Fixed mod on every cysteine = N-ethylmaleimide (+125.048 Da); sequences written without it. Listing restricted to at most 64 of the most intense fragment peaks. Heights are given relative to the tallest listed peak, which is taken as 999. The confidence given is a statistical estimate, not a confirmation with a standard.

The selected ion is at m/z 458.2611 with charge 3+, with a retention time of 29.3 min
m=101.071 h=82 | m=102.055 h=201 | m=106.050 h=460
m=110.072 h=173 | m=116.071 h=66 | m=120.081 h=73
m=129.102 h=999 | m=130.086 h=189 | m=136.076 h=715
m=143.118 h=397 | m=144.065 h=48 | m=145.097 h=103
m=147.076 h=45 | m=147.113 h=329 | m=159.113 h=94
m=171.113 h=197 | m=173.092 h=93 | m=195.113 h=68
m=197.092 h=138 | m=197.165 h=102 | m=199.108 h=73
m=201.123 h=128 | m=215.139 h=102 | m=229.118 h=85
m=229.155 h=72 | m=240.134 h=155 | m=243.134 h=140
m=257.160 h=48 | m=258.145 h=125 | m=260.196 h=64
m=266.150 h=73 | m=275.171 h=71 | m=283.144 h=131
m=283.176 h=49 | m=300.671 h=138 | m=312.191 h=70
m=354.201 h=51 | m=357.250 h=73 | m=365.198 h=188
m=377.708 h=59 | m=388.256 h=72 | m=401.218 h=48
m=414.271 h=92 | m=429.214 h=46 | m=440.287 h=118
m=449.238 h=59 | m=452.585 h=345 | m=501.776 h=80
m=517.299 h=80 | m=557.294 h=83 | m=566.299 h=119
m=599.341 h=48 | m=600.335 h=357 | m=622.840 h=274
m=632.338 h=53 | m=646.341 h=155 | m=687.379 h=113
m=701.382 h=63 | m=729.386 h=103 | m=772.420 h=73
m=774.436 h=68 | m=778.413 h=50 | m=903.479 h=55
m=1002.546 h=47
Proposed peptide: KLEVEKEELQK
Assignment confidence: confident
Precursor error: +0.4 ppm
Matched intensity: 39%
Bond coverage: 10 of 10
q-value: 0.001
Taxon: Caenorhabditis elegans
Observed mass: 1371.761 Da
Interpreted peaks: 147.113 -> y1, 275.171 -> y2, 388.256 -> y3, 517.299 -> y4, 646.341 -> y5, 774.436 -> y6, 903.479 -> y7, 1002.546 -> y8, 501.776 -> y8++, 566.299 -> y9++, 622.840 -> y10++, 599.341 -> b5, 129.102 -> y1-H2O, 130.086 -> y1-NH3, 257.160 -> y2-H2O, 258.145 -> y2-NH3, 557.294 -> y9-H2O++, 354.201 -> b3-NH3, 452.585 -> prec-NH3+++, 101.071 -> Imm-Q, 102.055 -> Imm-E

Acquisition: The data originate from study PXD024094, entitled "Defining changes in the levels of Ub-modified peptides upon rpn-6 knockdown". In terms of species, the sample is from Caenorhabditis elegans. The proteins were cleaved with trypsin. For these measurements the instrument was Q Exactive HF and fragmentation was done by HCD.